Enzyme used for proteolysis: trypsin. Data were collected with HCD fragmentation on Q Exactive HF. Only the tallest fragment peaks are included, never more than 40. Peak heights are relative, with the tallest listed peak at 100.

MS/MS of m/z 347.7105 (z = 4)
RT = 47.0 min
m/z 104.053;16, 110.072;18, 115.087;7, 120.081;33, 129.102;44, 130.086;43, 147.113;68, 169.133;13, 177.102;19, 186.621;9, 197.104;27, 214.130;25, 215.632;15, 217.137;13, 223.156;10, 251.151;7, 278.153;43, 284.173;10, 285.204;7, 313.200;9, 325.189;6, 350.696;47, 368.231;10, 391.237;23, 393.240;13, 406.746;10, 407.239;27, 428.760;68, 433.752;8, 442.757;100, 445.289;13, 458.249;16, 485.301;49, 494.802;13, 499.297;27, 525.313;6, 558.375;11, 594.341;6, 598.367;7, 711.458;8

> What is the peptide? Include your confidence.
GRVSGSRLAILMK
Conf.: very high, 99%

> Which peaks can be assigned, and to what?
{"442.76": "b9++", "147.11": "y1", "350.70": "b7++", "129.10": "y1-H2O", "130.09": "y1-NH3", "278.15": "y2", "499.30": "b10++", "197.10": "b2-NH3", "407.24": "b8++", "214.13": "b2", "391.24": "y3", "104.05": "M immonium", "494.80": "y9++", "313.20": "b3", "433.75": "b9-H2O++", "285.20": "a3"}